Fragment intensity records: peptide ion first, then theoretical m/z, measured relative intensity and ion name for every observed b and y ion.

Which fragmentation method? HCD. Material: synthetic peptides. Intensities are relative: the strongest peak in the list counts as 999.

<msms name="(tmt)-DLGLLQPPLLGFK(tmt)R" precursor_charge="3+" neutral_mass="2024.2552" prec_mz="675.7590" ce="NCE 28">
<mz>175.119 340.226 345.197 368.737 425.279 458.281 515.303 530.347 578.874 628.387 642.903 699.445 736.467 741.471 755.987 784.498 841.040 849.551 869.529 926.079 1059.688 1156.740</mz>
<intensity>80 10 160 40 30 80 30 20 999 190 100 90 30 120 30 70 90 10 220 60 30 60</intensity>
<ion>"y1" "y3(2+)" "b1" "y4(2+)" "y5(2+)" "b2" "b3" "y7(2+)" "y8(2+)" "b4" "y9(2+)" "y10(2+)" "y4" "b5" "y11(2+)" "y12(2+)" "y13(2+)" "y5" "b6" "b13(2+)" "y7" "y8"</ion>
</msms>

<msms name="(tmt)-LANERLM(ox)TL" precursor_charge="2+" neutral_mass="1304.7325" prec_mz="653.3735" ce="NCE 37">
<mz>132.102 233.150 343.254 380.185 407.243 414.291 463.785 528.334 537.302 587.826 649.370 657.377 778.413 813.478 892.456 963.493 1073.598</mz>
<intensity>110 519 919 60 999 470 130 490 120 110 80 519 20 40 50 140 40</intensity>
<ion>"y1" "y2" "b1" "y3" "b5(2+)" "b2" "b6(2+)" "b3" "b7(2+)" "b8(2+)" "y5" "b4" "y6" "b5" "y7" "y8" "b7"</ion>
</msms>

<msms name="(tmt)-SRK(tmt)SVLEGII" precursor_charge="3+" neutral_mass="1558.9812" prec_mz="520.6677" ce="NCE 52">
<mz>132.102 237.155 245.186 317.202 459.300 473.303 508.834 565.377 622.400 629.898 643.403 658.409 830.561 1016.662</mz>
<intensity>999 97 64 210 419 467 516 306 32 370 32 145 64 32</intensity>
<ion>"y1" "b2(2+)" "y2" "b1" "b4(2+)" "b2" "b5(2+)" "b6(2+)" "y9(2+)" "b7(2+)" "y6" "b8(2+)" "b3" "b5"</ion>
</msms>

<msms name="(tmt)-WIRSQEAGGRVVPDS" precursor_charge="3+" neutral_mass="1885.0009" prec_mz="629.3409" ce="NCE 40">
<mz>106.050 221.077 318.130 343.221 416.250 417.198 450.766 515.288 529.334 550.806 579.317 607.828 672.367 685.878 735.887 772.467 786.410 857.448 986.490 1114.549 1201.581</mz>
<intensity>85 68 999 237 423 68 85 271 305 152 135 305 68 68 102 68 254 356 135 51 85</intensity>
<ion>"y1" "y2" "y3" "b3(2+)" "b1" "y4" "b5(2+)" "b6(2+)" "b2" "b7(2+)" "b8(2+)" "b9(2+)" "y6" "b10(2+)" "y14(2+)" "b4" "y8" "y9" "y10" "y11" "y12"</ion>
</msms>

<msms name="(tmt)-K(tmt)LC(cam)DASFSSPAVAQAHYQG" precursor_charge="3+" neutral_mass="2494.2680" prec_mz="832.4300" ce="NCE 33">
<mz>204.098 294.218 350.760 367.161 430.775 488.289 504.220 521.259 523.807 564.775 567.323 575.257 587.428 640.857 684.373 700.512 703.316 727.889 774.353 776.416 811.934 861.468 873.421 896.987 944.458 961.016 975.570 996.535 1041.511 1046.607 1128.543 1133.639 1215.575 1280.707 1367.739 1454.771 1721.930</mz>
<intensity>20 20 30 80 40 629 290 60 160 20 350 100 50 260 330 20 30 599 100 50 999 480 50 350 30 210 70 240 120 30 20 30 20 30 30 60 10</intensity>
<ion>"y2" "b1(2+)" "b2(2+)" "y3" "b3(2+)" "b4(2+)" "y4" "y10(2+)" "b5(2+)" "y11(2+)" "b6(2+)" "y5" "b1" "b7(2+)" "b8(2+)" "b2" "y6" "b9(2+)" "y7" "b10(2+)" "b11(2+)" "b12(2+)" "y8" "b13(2+)" "y9" "b14(2+)" "b4" "b15(2+)" "y10" "b5" "y11" "b6" "y12" "b7" "b8" "b9" "b12"</ion>
</msms>

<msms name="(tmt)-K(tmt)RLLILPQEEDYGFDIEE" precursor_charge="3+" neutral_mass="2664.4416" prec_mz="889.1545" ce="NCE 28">
<mz>148.060 277.103 390.187 485.352 505.214 541.894 598.436 646.963 652.282 709.304 710.992 775.513 840.035 872.367 897.548 979.080 1007.591 1081.125 1138.638 1195.180 1259.702</mz>
<intensity>156 363 117 26 65 182 506 26 26 13 117 182 117 26 649 221 324 182 999 195 39</intensity>
<ion>"y1" "y2" "y3" "b4(2+)" "y4" "b5(2+)" "b6(2+)" "b7(2+)" "y5" "y6" "b8(2+)" "b9(2+)" "b10(2+)" "y7" "b11(2+)" "b12(2+)" "b13(2+)" "b14(2+)" "b15(2+)" "b16(2+)" "b17(2+)"</ion>
</msms>

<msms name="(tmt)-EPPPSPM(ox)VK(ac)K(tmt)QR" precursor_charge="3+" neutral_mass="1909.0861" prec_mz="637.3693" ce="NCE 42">
<mz>175.119 303.178 330.721 359.213 415.774 456.266 465.308 553.318 587.352 630.868 650.371 660.435 679.395 727.921 737.403 776.448 830.541 929.609 1357.782</mz>
<intensity>190 20 20 999 30 390 60 30 30 20 10 20 40 80 100 50 30 20 20</intensity>
<ion>"y1" "y2" "y3(2+)" "b1" "y4(2+)" "b2" "y5(2+)" "b3" "y7(2+)" "y8(2+)" "b4" "y3" "y9(2+)" "y10(2+)" "b5" "y11(2+)" "y4" "y5" "y9"</ion>
</msms>

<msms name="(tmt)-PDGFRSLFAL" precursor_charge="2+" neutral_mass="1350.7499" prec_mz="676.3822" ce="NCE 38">
<mz>132.102 203.139 350.207 401.724 442.250 445.240 499.271 501.782 575.316 610.835 646.340 706.425 853.493 910.515 1025.542</mz>
<intensity>160 190 30 270 789 150 90 180 440 350 140 60 70 999 90</intensity>
<ion>"y1" "y2" "y3" "b5(2+)" "b2" "b6(2+)" "b3" "b7(2+)" "b8(2+)" "b9(2+)" "b4" "y6" "y7" "y8" "y9"</ion>
</msms>

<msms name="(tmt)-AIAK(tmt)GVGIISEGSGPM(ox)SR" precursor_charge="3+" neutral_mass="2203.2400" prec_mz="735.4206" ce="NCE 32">
<mz>175.119 301.207 414.291 421.797 450.308 499.842 528.352 584.895 641.437 684.953 707.314 749.474 850.011 923.389</mz>
<intensity>166 333 166 333 166 666 500 999 833 333 333 500 166 166</intensity>
<ion>"y1" "b1" "b2" "b4(2+)" "b5(2+)" "b6(2+)" "b7(2+)" "b8(2+)" "b9(2+)" "b10(2+)" "y7" "b11(2+)" "b14(2+)" "y9"</ion>
</msms>

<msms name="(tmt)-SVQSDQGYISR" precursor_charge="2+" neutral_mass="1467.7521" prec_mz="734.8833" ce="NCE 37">
<mz>175.119 262.151 317.202 375.235 416.271 544.329 595.320 631.361 723.378 746.388 838.405 874.447 925.437 931.468 1053.496 1094.532 1152.564 1207.616</mz>
<intensity>387 82 387 82 204 224 102 102 999 734 82 143 204 591 245 428 204 61</intensity>
<ion>"y1" "y2" "b1" "y3" "b2" "b3" "y5" "b4" "y6" "b5" "y7" "b6" "y8" "b7" "y9" "b8" "y10" "b9"</ion>
</msms>